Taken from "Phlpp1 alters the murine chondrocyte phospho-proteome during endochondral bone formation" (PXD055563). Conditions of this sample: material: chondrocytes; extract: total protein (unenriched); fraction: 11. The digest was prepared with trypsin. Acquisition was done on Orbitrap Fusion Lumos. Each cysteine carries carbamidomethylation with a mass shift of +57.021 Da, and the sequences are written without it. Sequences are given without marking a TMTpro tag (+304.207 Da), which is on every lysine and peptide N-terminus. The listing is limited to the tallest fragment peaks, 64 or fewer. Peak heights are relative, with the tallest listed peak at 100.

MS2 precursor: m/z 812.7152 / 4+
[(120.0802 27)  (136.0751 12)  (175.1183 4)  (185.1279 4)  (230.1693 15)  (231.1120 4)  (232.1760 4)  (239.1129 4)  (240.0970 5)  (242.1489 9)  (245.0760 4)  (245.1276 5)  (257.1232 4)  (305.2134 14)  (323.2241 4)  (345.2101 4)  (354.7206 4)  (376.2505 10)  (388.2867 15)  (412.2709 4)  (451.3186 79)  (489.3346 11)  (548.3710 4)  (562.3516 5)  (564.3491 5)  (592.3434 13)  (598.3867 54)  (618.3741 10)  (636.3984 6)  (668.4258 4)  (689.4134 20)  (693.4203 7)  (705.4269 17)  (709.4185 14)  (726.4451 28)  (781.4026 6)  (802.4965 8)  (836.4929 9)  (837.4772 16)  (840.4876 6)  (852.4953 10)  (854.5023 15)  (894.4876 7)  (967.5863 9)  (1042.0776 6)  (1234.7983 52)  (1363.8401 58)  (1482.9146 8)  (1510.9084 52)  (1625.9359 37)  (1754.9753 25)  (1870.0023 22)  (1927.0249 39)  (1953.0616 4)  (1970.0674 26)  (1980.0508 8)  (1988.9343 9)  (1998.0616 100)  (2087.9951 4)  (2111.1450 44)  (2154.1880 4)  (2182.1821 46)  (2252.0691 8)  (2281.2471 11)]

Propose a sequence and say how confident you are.
AIEALKEFN(deam)EDGALAVLQQFK
Match probability: 98%
Competing matches: -

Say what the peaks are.
immonium F: 120.0802
internal AL: 185.1279
internal LQ: 242.1489
internal N(deam)E: 245.0760
internal QQ: 257.1232
cleaved tag: 305.2134
b1: 376.2505
y1: 451.3186
b2: 489.3346
internal KE: 562.3516
y2: 598.3867
b3: 618.3741
b4: 689.4134
y3-NH3: 709.4185
y3: 726.4451
b5: 802.4965
y4-H2O: 836.4929
y4-NH3: 837.4772
y4: 854.5023
y5: 967.5863
b6: 1234.7983
b7: 1363.8401
a8: 1482.9146
b8: 1510.9084
b9: 1625.9359
b10: 1754.9753
b11: 1870.0023
b12: 1927.0249
a13: 1970.0674
b13-H2O: 1980.0508
b13: 1998.0616
b14: 2111.1450
a15: 2154.1880
b15: 2182.1821
b16: 2281.2471

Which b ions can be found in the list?
b1, b2, b3, b4, b5, b6, b7, b8, b9, b10, b11, b12, b13, b14, b15 and b16.

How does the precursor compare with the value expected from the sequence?
Theoretical m/z 812.7153; mass error -0.1 ppm.